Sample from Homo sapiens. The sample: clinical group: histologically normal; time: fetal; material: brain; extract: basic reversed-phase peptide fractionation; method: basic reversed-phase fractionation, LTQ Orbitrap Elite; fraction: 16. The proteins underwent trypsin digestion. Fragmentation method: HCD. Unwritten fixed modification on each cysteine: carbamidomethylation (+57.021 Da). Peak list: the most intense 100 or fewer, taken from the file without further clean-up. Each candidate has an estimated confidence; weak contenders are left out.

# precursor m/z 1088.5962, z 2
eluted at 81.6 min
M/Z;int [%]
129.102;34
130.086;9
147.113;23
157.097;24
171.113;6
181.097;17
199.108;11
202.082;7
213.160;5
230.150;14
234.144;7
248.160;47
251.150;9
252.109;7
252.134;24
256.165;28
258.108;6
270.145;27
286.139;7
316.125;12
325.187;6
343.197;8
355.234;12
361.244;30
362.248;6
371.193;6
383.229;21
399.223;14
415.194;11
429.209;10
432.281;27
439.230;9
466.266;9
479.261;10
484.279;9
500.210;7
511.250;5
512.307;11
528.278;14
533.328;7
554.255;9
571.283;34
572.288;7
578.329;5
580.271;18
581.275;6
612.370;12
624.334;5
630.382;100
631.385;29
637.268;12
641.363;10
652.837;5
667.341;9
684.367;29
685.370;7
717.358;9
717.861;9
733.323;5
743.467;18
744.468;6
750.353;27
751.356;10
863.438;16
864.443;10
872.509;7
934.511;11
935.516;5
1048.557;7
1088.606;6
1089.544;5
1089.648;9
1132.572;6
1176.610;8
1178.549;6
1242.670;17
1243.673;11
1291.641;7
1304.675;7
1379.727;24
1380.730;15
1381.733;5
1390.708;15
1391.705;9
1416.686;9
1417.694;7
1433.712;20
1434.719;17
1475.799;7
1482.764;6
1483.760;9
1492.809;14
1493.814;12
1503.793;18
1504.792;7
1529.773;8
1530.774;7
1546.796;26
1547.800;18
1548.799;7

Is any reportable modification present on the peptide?
The answer is yes: carbamylation on the N-terminus.

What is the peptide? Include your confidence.
[Carbamyl]-LVSNNILHNQQELPTALTK - 99%

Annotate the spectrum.
y1 at 147.113, y2 at 248.160, y3 at 361.244, y4 at 432.281, y5 at 533.328, y6 at 630.382, y7 at 743.467, y8 at 872.509, y11 at 1242.670, y12 at 1379.727, y13 at 1492.809, b1 at 157.097, b2 at 256.165, b3 at 343.197, b5 at 571.283, b6 at 684.367, b8 at 934.511, b9 at 1048.557, b10 at 1176.610, b11 at 1304.675, b11++ at 652.837, b12 at 1433.712, b12++ at 717.358, b13 at 1546.796, y1-NH3 at 130.086, y2-H2O at 230.150, y6-H2O at 612.370, b3-H2O at 325.187, b4-H2O at 439.230, b5-NH3 at 554.255, b6-NH3 at 667.341, b12-NH3 at 1416.686, b13-NH3 at 1529.773, a1 at 129.102, int. PT-CO at 171.113, int. PT-H2O at 181.097, int. PT at 199.108, int. SN at 202.082, int. LH at 251.150, int. HN at 252.109, int. PTA-H2O at 252.134, int. QE at 258.108, int. PTA at 270.145, int. SNN at 316.125, int. QEL at 371.193, int. LPTA at 383.229, int. VSNN at 415.194, int. SNNI at 429.209, int. PTALT at 484.279, int. NQQE at 500.210, y3 iso1 at 362.248, b5 iso1 at 572.288, y6 iso1 at 631.385, b6 iso1 at 685.370, b12++ iso1 at 717.861, y7 iso1 at 744.468, b8 iso1 at 935.516, y11 iso1 at 1243.673, y12 iso1 at 1380.730, y12 iso2 at 1381.733, b12-NH3 iso1 at 1417.694, b12 iso1 at 1434.719, y13 iso1 at 1493.814, b13-NH3 iso1 at 1530.774, b13 iso1 at 1547.800, b13 iso2 at 1548.799

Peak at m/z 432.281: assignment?
For m/z 432.281, the assignment is y4: the last 4 residues (ALTK), charge 1+.

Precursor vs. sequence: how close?
That is an error of +6.0 ppm, since the calculated m/z is 1088.5897.

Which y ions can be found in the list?
y1, y2, y3, y4, y5, y6, y7, y8, y11, y12 and y13.

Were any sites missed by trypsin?
The peptide contains none.